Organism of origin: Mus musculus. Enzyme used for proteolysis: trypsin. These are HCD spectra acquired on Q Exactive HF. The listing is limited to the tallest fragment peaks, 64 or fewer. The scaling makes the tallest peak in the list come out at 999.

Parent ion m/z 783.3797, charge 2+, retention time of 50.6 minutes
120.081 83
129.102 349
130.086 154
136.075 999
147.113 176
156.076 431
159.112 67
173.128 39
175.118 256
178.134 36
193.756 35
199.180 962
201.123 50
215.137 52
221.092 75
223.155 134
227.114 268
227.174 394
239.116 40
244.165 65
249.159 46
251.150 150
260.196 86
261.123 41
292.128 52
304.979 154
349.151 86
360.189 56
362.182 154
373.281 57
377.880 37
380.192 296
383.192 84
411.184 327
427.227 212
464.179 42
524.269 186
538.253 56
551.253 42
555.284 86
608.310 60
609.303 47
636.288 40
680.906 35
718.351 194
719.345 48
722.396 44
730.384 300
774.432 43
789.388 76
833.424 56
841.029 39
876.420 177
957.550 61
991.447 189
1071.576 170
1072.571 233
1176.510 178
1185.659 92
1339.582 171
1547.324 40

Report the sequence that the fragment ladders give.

Precursor m/z 783.3797 at 2+ works out to 1564.745 Da neutral mass.

y ladder from the C-terminus, baseline water + proton = 19.018:
y1 156.076: +137.058 = H
y2 227.114: +71.038 = A
y4 427.227: +200.113 = a mass that would fit L/I + S, or T + V
y5 555.284: +128.057 = Q
y6 718.351: +163.067 = Y
y7 789.388: +71.037 = A
y8 876.420: +87.032 = S
y9 991.447: +115.027 = D
y11 1176.510: +185.063 = a mass that would fit A + N, or G + Q
y12 1339.582: +163.072 = Y
Last y ion to whole peptide (MH+): 226.17 = perhaps L/I + L/I

Reading, N- to C-terminus: (226.17 Da)Y(185.063 Da)DSAYQ(200.113 Da)AH (unresolved stretches are given as masses).

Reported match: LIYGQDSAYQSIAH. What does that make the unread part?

The gap of 226.17 is LI, calculated 226.168.
The gap of 185.063 is GQ, calculated 185.080.
The gap of 200.113 is SI, calculated 200.116.
Total: 1564.752 Da calculated, 1564.745 Da from the precursor.

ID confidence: 99%
Assigned peaks: {"y1": 156.076, "y2": 227.114, "y4": 427.227, "y5": 555.284, "y6": 718.351, "y7": 789.388, "y8": 876.420, "y9": 991.447, "y11": 1176.510, "y12": 1339.582, "b2": 227.174, "y5-NH3": 538.253, "y10-H2O^2": 551.253, "a2": 199.180, "int(SI-CO)": 173.128, "int(SI)": 201.123, "int(YG)": 221.092, "int(YQ)": 292.128, "int(YGQ)": 349.151, "Imm-Y": 136.075}